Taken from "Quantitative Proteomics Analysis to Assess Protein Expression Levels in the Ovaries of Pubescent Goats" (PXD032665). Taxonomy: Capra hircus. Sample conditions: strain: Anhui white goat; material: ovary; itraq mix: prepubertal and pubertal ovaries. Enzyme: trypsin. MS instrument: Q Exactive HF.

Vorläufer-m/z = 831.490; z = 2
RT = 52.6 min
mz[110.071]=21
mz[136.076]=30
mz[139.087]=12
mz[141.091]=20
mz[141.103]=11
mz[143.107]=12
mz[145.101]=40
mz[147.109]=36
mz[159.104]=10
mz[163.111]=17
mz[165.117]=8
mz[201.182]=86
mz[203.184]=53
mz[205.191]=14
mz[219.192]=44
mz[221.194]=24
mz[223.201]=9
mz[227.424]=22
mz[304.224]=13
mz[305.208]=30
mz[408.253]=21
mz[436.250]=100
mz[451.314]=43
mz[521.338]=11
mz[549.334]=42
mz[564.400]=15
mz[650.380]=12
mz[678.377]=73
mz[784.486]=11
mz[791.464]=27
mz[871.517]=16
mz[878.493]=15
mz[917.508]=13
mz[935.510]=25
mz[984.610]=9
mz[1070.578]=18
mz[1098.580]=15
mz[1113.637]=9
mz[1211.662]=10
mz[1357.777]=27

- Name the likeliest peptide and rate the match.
  (+304.21)-MLELSGYLK(+304.21)
Certainty: 99%
Other contenders: none

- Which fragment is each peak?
  451.31 (y1); 564.40 (y2); 784.49 (y4); 871.52 (y5); 984.61 (y6); 1113.64 (y7); 436.25 (b1); 549.33 (b2); 678.38 (b3); 791.46 (b4); 878.49 (b5); 935.51 (b6); 1098.58 (b7); 1211.66 (b8); 917.51 (b6-H2O); 408.25 (a1); 521.34 (a2); 650.38 (a3); 1070.58 (a7); 136.08 (immonium Y)

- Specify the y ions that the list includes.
  y1, y2, y4, y5, y6 and y7.